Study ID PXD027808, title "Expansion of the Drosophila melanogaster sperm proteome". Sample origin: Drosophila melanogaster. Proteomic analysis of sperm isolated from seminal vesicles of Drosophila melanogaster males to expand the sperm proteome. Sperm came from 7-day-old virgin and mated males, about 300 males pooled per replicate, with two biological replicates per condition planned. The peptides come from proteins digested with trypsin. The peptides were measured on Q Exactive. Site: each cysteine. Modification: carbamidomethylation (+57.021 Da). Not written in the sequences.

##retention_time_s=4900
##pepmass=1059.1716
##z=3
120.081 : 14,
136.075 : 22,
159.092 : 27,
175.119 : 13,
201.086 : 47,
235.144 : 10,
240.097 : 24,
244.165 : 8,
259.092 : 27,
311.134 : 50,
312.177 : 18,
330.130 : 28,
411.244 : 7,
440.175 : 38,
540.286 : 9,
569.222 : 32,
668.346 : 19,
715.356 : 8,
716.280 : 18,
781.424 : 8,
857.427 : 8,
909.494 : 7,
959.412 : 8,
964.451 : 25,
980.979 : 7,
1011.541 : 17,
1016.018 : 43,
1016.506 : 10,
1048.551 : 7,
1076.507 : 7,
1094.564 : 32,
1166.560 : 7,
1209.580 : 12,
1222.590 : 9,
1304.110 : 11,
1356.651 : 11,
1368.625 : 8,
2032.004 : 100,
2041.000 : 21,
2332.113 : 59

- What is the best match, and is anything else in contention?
  [Gln->pyro-Glu]-QQAEEFQYQLSQNEIFDGQQLQEVHR (confidence 0.90)

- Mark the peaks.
  120.081: imm. F; 136.075: imm. Y; 175.119: y1; 201.086: AE internal; 240.097: b2; 259.092: EE internal; 311.134: b3; 312.177: y2; 330.130: AEE internal; 411.244: y3; 440.175: b4; 540.286: y4; 569.222: b5; 668.346: y5; 716.280: b6; 781.424: y6; 909.494: y7; 964.451: y16^2; 1076.507: y18-NH3^2; 1094.564: y9; 1166.560: y19^2; 1209.580: y10; 1304.110: y21^2; 1356.651: y11; 1368.625: y22^2; 2041.000: y17; 2332.113: y19

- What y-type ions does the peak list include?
  y1, y2, y3, y4, y5, y6, y7, y9, y10, y11, y16, y17, y19, y21 and y22.

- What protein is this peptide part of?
  AT22944p (tous, Q8IHA3), residues 712 to 737.

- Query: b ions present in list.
  b2, b3, b4, b5 and b6.